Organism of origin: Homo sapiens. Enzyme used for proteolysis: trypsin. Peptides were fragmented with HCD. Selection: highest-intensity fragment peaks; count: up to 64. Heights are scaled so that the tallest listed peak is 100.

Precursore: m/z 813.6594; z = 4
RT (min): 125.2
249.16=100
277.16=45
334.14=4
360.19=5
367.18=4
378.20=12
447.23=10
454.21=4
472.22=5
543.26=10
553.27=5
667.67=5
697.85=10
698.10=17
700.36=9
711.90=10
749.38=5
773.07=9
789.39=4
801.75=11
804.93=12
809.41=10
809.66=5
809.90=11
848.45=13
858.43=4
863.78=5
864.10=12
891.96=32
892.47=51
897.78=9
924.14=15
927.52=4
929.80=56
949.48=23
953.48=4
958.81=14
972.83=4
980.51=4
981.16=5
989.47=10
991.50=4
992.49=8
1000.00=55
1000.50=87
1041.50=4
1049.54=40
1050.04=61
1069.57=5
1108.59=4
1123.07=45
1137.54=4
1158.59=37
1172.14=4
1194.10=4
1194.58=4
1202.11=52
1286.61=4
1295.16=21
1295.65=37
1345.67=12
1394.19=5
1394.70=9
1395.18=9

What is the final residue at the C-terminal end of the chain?
Arginine, written R.

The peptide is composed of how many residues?
28 residues.

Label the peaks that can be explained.
* 553.27 = y4
* 980.51 = y8
* 1108.59 = y9
* 711.90 = y12^2+
* 804.93 = y13^2+
* 848.45 = y14^2+
* 891.96 = y15^2+
* 949.48 = y16^2+
* 1000.00 = y17^2+
* 1049.54 = y18^2+
* 1123.07 = y19^2+
* 1158.59 = y20^2+
* 1202.11 = y21^2+
* 801.75 = y21^3+
* 1295.16 = y22^2+
* 863.78 = y22^3+
* 1345.67 = y23^2+
* 1394.19 = y24^2+
* 929.80 = y24^3+
* 958.81 = y25^3+
* 992.49 = y26^3+
* 277.16 = b2
* 378.20 = b3
* 991.50 = y17-NH3^2+
* 1286.61 = y22-NH3^2+
* 360.19 = b3-H2O
* 447.23 = b4-H2O
* 989.47 = b9-H2O
* 249.16 = a2
* 809.41 = precursor-NH3^4+
* 472.22 = SPTW internal
* 543.26 = PTWSA internal
* 809.66 = precursor-NH3^4+ isotope
* 864.10 = y22^3+ isotope
* 892.47 = y15^2+ isotope
* 1000.50 = y17^2+ isotope
* 1050.04 = y18^2+ isotope
* 1394.70 = y24^2+ isotope

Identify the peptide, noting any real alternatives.
IYTSPTWSAFVTDSSWSARKSQLVYQSR
Confidence: very high, 99%

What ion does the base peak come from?
That's a2 at m/z 249.16, in other words the first 2 residues (IY), charge 1+, minus CO.